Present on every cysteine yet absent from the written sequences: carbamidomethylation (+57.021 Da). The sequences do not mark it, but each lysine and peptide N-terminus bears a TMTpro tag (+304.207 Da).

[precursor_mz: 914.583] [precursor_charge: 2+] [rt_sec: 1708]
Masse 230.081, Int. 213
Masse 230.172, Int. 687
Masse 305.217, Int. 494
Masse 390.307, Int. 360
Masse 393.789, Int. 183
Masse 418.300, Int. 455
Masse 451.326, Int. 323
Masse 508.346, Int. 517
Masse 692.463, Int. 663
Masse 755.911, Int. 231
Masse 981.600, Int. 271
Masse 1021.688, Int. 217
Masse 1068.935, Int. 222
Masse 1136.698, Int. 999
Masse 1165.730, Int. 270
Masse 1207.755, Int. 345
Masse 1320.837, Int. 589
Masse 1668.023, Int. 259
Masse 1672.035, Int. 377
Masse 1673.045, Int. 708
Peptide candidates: {"IGKNDAIGK": 0.98}
PTMs: only the fixed ones; Calculated monoisotopic mass: 1827.1400 Da; Bonds covered: 6 of 8; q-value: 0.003; Neutral mass: 1827.151 Da
Labelled peaks:
| m/z | ion |
|---|---|
| 230.08 | int(ND) |
| 305.22 | tag ion |
| 390.31 | a1 |
| 418.30 | b1 |
| 451.33 | y1 |
| 508.35 | y2 |
| 692.46 | y4 |
| 1021.69 | b4 |
| 1136.70 | b5 |
| 1207.76 | b6 |
| 1320.84 | b7 |

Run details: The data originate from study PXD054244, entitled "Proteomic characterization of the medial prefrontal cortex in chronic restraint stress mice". Organism: Mus musculus. Recorded for this sample: material: medial prefrontal cortex. Cleaved with trypsin. Measurements were performed with Orbitrap Fusion Lumos as the instrument.